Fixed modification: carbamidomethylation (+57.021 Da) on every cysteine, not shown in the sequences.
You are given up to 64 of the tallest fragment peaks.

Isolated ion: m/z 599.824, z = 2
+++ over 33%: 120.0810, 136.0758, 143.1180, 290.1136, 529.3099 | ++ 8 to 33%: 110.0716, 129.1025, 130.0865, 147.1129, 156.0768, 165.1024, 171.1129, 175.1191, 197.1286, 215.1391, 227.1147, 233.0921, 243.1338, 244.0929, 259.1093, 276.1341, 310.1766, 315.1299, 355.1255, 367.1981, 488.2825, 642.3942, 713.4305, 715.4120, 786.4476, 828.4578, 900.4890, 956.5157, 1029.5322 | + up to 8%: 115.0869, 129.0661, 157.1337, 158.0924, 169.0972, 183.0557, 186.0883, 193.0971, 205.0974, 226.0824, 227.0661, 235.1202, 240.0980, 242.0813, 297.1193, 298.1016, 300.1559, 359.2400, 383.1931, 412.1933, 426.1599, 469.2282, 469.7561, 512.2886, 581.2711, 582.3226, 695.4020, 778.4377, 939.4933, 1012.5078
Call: LEQDAIPAVSR
Est. probability: 0.99
Modified residues: none | Molecular formula: C51H87N15O18 | Explained intensity: 30% | Bonds covered: 6 of 10 | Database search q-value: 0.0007 | Order not shown by the fragments: L1-E2, P7-S10
Identified fragments: 158.09 = y1-NH3; 175.12 = y1; 215.14 = a2; 243.13 = b2; 300.16 = internal-DAI; 315.13 = internal-QDA; 469.76 = y9-H2O++; 529.31 = y5; 642.39 = y6; 713.43 = y7; 828.46 = y8; 939.49 = y9-NH3; 956.52 = y9

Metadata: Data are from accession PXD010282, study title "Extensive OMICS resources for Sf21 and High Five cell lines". Species in the dataset: Spodoptera frugiperda and Trichoplusia ni. Sample conditions: strain: Sf21; material: cells; extract: tryptic peptides, high pH reversed-phase prefractionated; method: MaxQuant Andromeda peak list, HCD FTMS. Peptides were produced with trypsin as the protease. The peak lists were processed by MaxQuant, which moves fragments of known charge to their 1+ m/z.